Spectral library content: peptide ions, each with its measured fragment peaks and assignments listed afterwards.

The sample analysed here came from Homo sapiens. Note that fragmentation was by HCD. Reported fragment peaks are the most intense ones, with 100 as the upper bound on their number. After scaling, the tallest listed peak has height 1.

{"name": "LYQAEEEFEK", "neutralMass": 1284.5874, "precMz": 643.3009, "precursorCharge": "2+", "x": [120.081, 129.102, 130.086, 136.076, 147.113, 155.081, 181.097, 183.076, 200.102, 201.087, 241.082, 249.160, 258.145, 259.091, 275.102, 276.155, 277.118, 277.154, 284.009, 292.128, 294.182, 312.117, 315.040, 329.144, 330.128, 352.113, 363.164, 370.124, 387.202, 388.139, 391.161, 405.214, 406.161, 423.161, 423.223, 440.176, 441.160, 459.172, 471.988, 472.241, 476.251, 487.217, 496.221, 496.993, 505.228, 507.970, 517.192, 534.254, 539.007, 552.267, 569.223, 569.737, 570.208, 578.245, 586.758, 587.243, 588.231, 591.755, 606.239, 663.292, 681.308, 716.287, 717.276, 734.301, 735.289, 774.321, 792.338, 810.350, 845.340, 846.322, 863.358, 881.387, 974.407, 991.438, 992.423, 994.415, 1009.446, 1137.459, 1172.512], "int": [0.02, 0.05, 0.04, 0.78, 0.11, 0.05, 0.05, 0.04, 0.05, 0.03, 0.04, 1.00, 0.07, 0.09, 0.03, 0.09, 0.04, 0.24, 0.05, 0.14, 0.01, 0.05, 0.06, 0.03, 0.01, 0.02, 0.03, 0.04, 0.01, 0.03, 0.03, 0.13, 0.02, 0.01, 0.21, 0.01, 0.03, 0.04, 0.05, 0.03, 0.03, 0.01, 0.38, 0.04, 0.02, 0.02, 0.03, 0.05, 0.01, 0.15, 0.04, 0.01, 0.06, 0.02, 0.04, 0.03, 0.03, 0.01, 0.03, 0.05, 0.19, 0.03, 0.01, 0.03, 0.01, 0.01, 0.07, 0.28, 0.04, 0.01, 0.05, 0.82, 0.02, 0.16, 0.55, 0.06, 0.50, 0.01, 0.13], "ion": ["imm F", "y1-H2O", "y1-NH3", "imm Y", "y1", "", "", "int AE-H2O", "int QA", "int AE", "int EE-H2O", "a2", "y2-H2O", "int EE", "", "y2", "int EF", "b2", "", "int YQ", "", "int AEE-H2O", "", "int QAE", "int AEE", "", "int YQA", "", "b3-H2O", "", "", "b3", "int EEF", "", "y3", "", "", "int AEEE", "", "", "b4", "", "y8-H2O^2", "", "y8^2", "", "", "y4-H2O", "", "y4", "", "", "", "y9-NH3^2", "y9^2", "", "", "", "", "y5-H2O", "y5", "", "", "", "", "", "y6-H2O", "y6", "", "", "", "y7", "", "y8-H2O", "", "", "y8", "", "y9"]}
Confidence in the match: confident

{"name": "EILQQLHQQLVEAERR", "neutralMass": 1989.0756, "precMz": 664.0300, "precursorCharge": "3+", "x": [101.071, 102.056, 110.072, 120.081, 129.066, 129.103, 130.065, 130.086, 131.118, 132.081, 136.076, 136.542, 147.113, 152.543, 157.134, 159.092, 166.113, 169.133, 170.117, 173.128, 175.119, 197.128, 201.124, 215.139, 216.097, 225.123, 226.119, 242.151, 243.134, 244.130, 284.162, 331.219, 335.061, 338.207, 357.214, 370.208, 420.257, 421.226, 421.723, 431.702, 435.220, 442.763, 448.257, 456.282, 466.267, 496.935, 501.287, 531.298, 534.614, 539.623, 539.954, 540.948, 545.960, 564.804, 571.639, 571.977, 576.798, 583.327, 583.657, 611.321, 621.015, 621.351, 633.339, 652.350, 653.860, 654.349, 656.347, 658.029, 660.340, 666.269, 682.353, 683.351, 689.880, 744.898, 745.392, 745.893, 753.910, 800.422, 800.911, 808.926, 809.429, 815.916, 817.941, 819.428, 841.435, 857.469, 862.399, 863.391, 865.964, 868.435, 869.448, 870.448, 874.482, 875.973, 967.489, 968.514, 1016.573, 1081.583, 1534.748, 1880.049], "int": [0.12, 0.06, 0.27, 0.22, 0.09, 0.18, 0.11, 0.03, 0.05, 0.03, 0.16, 0.03, 0.06, 0.03, 0.03, 0.15, 0.15, 0.05, 0.03, 0.12, 0.19, 0.19, 0.05, 1.00, 0.04, 0.10, 0.05, 0.21, 0.43, 0.36, 0.03, 0.04, 0.02, 0.09, 0.45, 0.06, 0.03, 0.03, 0.04, 0.10, 0.04, 0.03, 0.04, 0.05, 0.04, 0.04, 0.03, 0.03, 0.03, 0.16, 0.30, 0.04, 0.05, 0.12, 0.04, 0.11, 0.03, 0.30, 0.36, 0.04, 0.05, 0.12, 0.51, 0.16, 0.05, 0.10, 0.03, 0.49, 0.04, 0.12, 0.11, 0.14, 0.58, 0.05, 0.13, 0.14, 0.62, 0.05, 0.13, 0.09, 0.30, 0.03, 0.66, 0.10, 0.04, 0.04, 0.44, 0.15, 0.14, 0.11, 0.22, 0.22, 0.79, 0.12, 0.05, 0.24, 0.12, 0.04, 0.04, 0.03], "ion": ["imm Q", "a1", "imm H", "", "", "", "", "", "", "", "", "", "", "", "", "", "y2^2", "", "", "", "y1", "", "", "a2", "", "b2-H2O", "", "int LQ", "b2", "", "", "y2", "", "b3-H2O", "", "int LQQ", "", "", "", "", "", "", "", "", "b4-H2O", "", "", "y4", "", "", "", "", "", "y9^2", "", "", "", "y14^3", "y14^3 M+1", "", "y15^3", "", "y10^2", "", "", "", "", "precursor-H2O^3", "y5", "", "", "", "y11^2", "y12-H2O^2", "y12-NH3^2", "y12-NH3^2 M+1", "y12^2", "", "", "y13-H2O^2", "y13-NH3^2", "", "y13^2", "", "", "", "", "", "y14-NH3^2", "", "", "", "y14^2", "", "", "", "", "", "", ""]}
Confidence in the match: confident

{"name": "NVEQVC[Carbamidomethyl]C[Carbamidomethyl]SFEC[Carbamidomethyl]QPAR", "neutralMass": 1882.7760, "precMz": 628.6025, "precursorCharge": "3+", "x": [101.071, 102.055, 110.072, 115.087, 116.016, 119.082, 120.081, 127.087, 129.066, 129.102, 130.086, 133.043, 136.076, 139.051, 141.103, 147.077, 147.113, 169.097, 169.134, 172.108, 175.119, 178.065, 181.098, 186.124, 197.092, 201.124, 207.112, 214.119, 215.139, 217.136, 227.048, 228.134, 229.117, 230.058, 240.099, 244.166, 246.156, 249.122, 255.115, 258.108, 262.085, 272.070, 277.118, 285.648, 289.097, 292.129, 320.160, 321.069, 326.181, 327.203, 328.192, 328.695, 339.166, 343.161, 343.209, 354.667, 357.177, 367.162, 400.173, 408.099, 454.244, 465.751, 471.209, 471.269, 472.219, 499.263, 522.289, 553.267, 564.307, 570.290, 571.823, 605.789, 607.354, 619.809, 620.333, 631.298, 662.331, 684.207, 691.332, 710.860, 711.351, 730.323, 742.327, 760.339, 817.406, 821.361, 823.387, 907.407, 909.426, 930.483, 963.508, 994.441, 1043.570, 1147.797, 1154.480, 1155.462, 1314.504, 1330.500, 1388.367, 1413.535], "int": [0.17, 0.23, 0.07, 0.04, 0.04, 0.11, 1.00, 0.07, 0.16, 0.25, 0.07, 0.57, 0.23, 0.07, 0.16, 0.07, 0.15, 0.14, 0.06, 0.04, 0.37, 0.20, 0.04, 0.78, 0.04, 0.13, 0.18, 0.61, 0.06, 0.04, 0.04, 0.05, 0.05, 0.04, 0.14, 0.15, 0.04, 0.05, 0.04, 0.16, 0.04, 0.05, 0.07, 0.04, 0.12, 0.05, 0.04, 0.13, 0.13, 0.13, 0.05, 0.06, 0.11, 0.17, 0.77, 0.06, 0.10, 0.04, 0.04, 0.07, 0.10, 0.05, 0.24, 0.17, 0.05, 0.04, 0.07, 0.05, 0.04, 0.28, 0.05, 0.05, 0.09, 0.04, 0.05, 0.88, 0.05, 0.04, 0.12, 0.04, 0.04, 0.05, 0.07, 0.93, 0.22, 0.04, 0.04, 0.37, 0.04, 0.19, 0.05, 0.36, 0.13, 0.04, 0.21, 0.11, 0.12, 0.04, 0.04, 0.04], "ion": ["imm Q", "imm E", "", "", "", "", "imm F", "", "", "", "", "imm C(cam)", "", "", "int PA-CO", "", "", "int PA", "", "y3^2", "y1", "", "", "a2", "b2-NH3", "int VE-CO", "", "b2", "", "", "", "int QV", "int VE", "", "int EQ-H2O", "", "y2", "int FE-CO", "", "int EQ", "", "", "int FE", "", "int C[Carbamidomethyl]Q", "", "", "int C[Carbamidomethyl]C[Carbamidomethyl]", "y3-NH3", "", "", "", "int VEQ-H2O", "b3", "y3", "", "int VEQ", "", "", "int C[Carbamidomethyl]C[Carbamidomethyl]S", "y4-NH3", "", "", "y4", "", "", "", "b5-NH3", "", "b5", "", "", "", "", "", "y5", "", "", "", "", "", "b6", "y6-H2O", "y6", "", "", "", "y7", "", "", "", "y8", "", "", "y9", "", "y10", "", "", "b11"]}
Confidence in the match: confident

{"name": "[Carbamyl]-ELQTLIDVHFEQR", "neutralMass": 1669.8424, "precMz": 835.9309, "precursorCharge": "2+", "x": [120.081, 124.900, 127.211, 129.102, 131.118, 136.076, 137.769, 140.071, 145.061, 145.525, 150.189, 153.787, 157.139, 161.422, 168.354, 173.056, 173.376, 175.119, 184.657, 185.165, 197.128, 203.102, 204.476, 208.812, 212.103, 214.119, 215.139, 221.164, 231.098, 232.899, 234.124, 240.855, 242.150, 243.134, 248.046, 258.146, 262.119, 262.371, 279.171, 286.140, 298.140, 303.165, 303.178, 311.745, 320.361, 325.188, 325.363, 326.171, 327.202, 331.271, 334.955, 343.198, 344.182, 347.479, 353.181, 396.311, 413.171, 428.062, 429.090, 432.221, 436.216, 443.251, 446.231, 449.171, 470.166, 480.211, 496.999, 497.236, 505.485, 515.249, 579.286, 598.417, 601.336, 610.322, 615.036, 673.313, 716.350, 775.378, 807.468, 815.415, 866.104, 913.419, 930.444, 997.089, 1043.527, 1053.511, 1156.609, 1229.257, 1257.657, 1368.208, 1368.686, 1409.790, 1567.772], "int": [0.19, 0.06, 0.06, 0.05, 0.07, 0.06, 0.06, 0.06, 0.24, 0.06, 0.06, 0.05, 0.05, 0.06, 0.06, 0.64, 0.05, 0.20, 0.05, 0.11, 0.13, 0.07, 0.06, 0.06, 0.18, 0.07, 0.19, 0.07, 1.00, 0.07, 0.29, 0.05, 0.29, 0.11, 0.06, 0.07, 0.16, 0.06, 0.13, 0.36, 0.06, 0.09, 0.24, 0.06, 0.06, 0.32, 0.06, 0.10, 0.07, 0.06, 0.06, 0.20, 0.85, 0.06, 0.07, 0.07, 0.06, 0.06, 0.15, 0.13, 0.11, 0.10, 0.11, 0.06, 0.07, 0.10, 0.07, 0.39, 0.07, 0.12, 0.25, 0.06, 0.07, 0.11, 0.07, 0.07, 0.45, 0.14, 0.08, 0.89, 0.07, 0.11, 0.85, 0.10, 0.97, 0.08, 0.45, 0.07, 0.59, 0.07, 0.07, 0.08, 0.07], "ion": ["imm F", "", "", "", "", "", "", "", "a1", "", "", "", "", "", "", "b1", "", "y1", "", "", "int TL-H2O", "", "", "", "", "", "int TL", "", "", "", "", "", "int LQ", "", "", "a2", "", "", "", "b2", "", "", "y2", "", "", "int LQT-H2O", "", "", "", "", "", "int LQT", "", "", "", "", "", "", "", "y3", "", "int TLID", "", "", "", "", "", "b4-H2O", "", "b4", "y4", "", "", "b5-H2O", "", "", "y5", "", "", "y6", "", "y7-NH3", "y7", "", "y8", "", "y9", "", "y10", "", "b11", "", ""]}
Confidence in the match: confident